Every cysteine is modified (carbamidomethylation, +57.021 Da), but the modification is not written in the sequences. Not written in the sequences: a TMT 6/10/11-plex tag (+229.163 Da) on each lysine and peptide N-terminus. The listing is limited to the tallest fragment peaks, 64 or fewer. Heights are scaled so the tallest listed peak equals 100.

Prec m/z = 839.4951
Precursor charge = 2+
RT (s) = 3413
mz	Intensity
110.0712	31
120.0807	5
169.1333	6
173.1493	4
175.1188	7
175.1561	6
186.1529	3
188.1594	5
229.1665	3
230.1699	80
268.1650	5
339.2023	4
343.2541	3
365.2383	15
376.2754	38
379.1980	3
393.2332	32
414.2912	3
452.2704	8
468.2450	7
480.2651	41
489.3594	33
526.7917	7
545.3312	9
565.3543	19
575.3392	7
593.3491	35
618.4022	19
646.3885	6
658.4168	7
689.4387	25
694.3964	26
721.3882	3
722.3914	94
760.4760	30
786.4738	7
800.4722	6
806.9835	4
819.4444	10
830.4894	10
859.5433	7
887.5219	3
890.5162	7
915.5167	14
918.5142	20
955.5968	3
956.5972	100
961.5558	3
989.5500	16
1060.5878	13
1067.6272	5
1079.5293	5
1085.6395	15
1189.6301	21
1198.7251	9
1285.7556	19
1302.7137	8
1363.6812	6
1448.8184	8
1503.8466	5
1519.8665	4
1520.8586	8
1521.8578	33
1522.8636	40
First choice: YSLEPVAAELK
Estimated confidence: secure, 99%
Formula: C72[13C]8H130N14[15N]2O22 | Calculated mass: 1676.9755 Da | Precursor error: +0.1 ppm | Matched intensity: 75% | Source protein: Phosphoglycerate kinase 1 (Pgk1, P09411) | Species: Mus musculus | Neutral mass: 1676.976 Da | Order not fixed by the main ion series: none
Peak assignments: {"y7": 956.5972, "b4": 722.3914, "cleaved tag": 230.1699, "b2": 480.2651, "y1": 376.2754, "b3": 593.3491, "y2": 489.3594, "b1": 393.2332, "y5": 760.4760, "a4": 694.3964, "y4": 689.4387, "b9": 1189.6301, "b6": 918.5142, "y10": 1285.7556, "y3": 618.4022, "a3": 565.3543, "b7": 989.5500, "a1": 365.2383, "y8": 1085.6395, "b8": 1060.5878, "precursor-18^2": 830.4894, "b5": 819.4444, "y9": 1198.7251, "a2": 452.2704, "b10": 1302.7137, "b3-18": 575.3392, "y6": 859.5433, "a6": 890.5162, "internal-PVAAE": 468.2450, "internal-PVA": 268.1650, "y8-18": 1067.6272, "internal-PVAA": 339.2023, "a7": 961.5558}
Probable co-eluting peptide: LAMLQEHVGNLGSSSDLASTVR/3 at m/z 838.78, with y1 175.1188, b2 414.2912, b3 545.3312, y6 646.3885, b4 658.4168, b5 786.4738, b6 915.5167, y11 1079.5293, y14 1363.6812

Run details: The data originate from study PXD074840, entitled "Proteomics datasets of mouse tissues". Derived from Mus musculus. Recorded for this sample: strain: C57BL/6N; sex: male and female mixed in TMT set. Proteins were cut into peptides with trypsin. Tandem mass spectra were obtained on Orbitrap Exploris 240 by means of HCD fragmentation.